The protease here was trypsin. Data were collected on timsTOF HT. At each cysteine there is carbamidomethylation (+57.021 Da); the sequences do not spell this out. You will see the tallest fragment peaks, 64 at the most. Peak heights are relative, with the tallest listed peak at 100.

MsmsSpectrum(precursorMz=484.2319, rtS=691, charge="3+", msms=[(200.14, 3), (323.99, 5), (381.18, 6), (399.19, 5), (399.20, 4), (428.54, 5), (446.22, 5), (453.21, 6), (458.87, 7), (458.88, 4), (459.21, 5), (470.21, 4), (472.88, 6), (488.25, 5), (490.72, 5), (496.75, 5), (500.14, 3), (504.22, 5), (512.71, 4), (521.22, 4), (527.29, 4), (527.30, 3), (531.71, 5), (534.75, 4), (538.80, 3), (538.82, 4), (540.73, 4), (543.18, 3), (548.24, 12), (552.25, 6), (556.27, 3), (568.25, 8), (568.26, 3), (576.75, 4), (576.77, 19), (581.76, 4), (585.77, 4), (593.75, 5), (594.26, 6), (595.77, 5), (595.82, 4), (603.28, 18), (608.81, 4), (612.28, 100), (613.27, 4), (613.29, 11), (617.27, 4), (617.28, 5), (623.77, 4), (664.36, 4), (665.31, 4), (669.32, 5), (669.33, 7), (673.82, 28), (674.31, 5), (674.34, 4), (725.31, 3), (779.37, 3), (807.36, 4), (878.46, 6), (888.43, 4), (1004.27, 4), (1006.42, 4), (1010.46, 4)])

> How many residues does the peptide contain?
A total of 12 residues.

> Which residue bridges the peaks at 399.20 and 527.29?
Gap 128.09: lysine (K), residue mass 128.09.

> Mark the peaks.
y3 +HDK = 399.20, y4 +K = 527.29, y5 +H = 664.36, y6 +D = 779.37, y7 +V = 878.46, y8++ +N = 496.75, y9++ +C = 576.77, y10++ +A = 612.28, b4 = 459.21, y3-H2O = 381.18, y8-NH3++ = 488.25, y9-NH3++ = 568.25, y10-H2O++ = 603.28, a2 = 200.14

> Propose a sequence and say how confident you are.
{"NLACNVDHKHDK": "99%"}

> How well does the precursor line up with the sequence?
From the calculated m/z, 484.2334, an error of -3.0 ppm follows.

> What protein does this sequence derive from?
Chromosome partition protein Smc (NEF87_002810, A0ABY6HSP0), residues 360 to 371.

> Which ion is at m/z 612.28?
The peak at m/z 612.28 comes from y10++, that is, the last 10 residues (ACNVDHKHDK), charge 2+.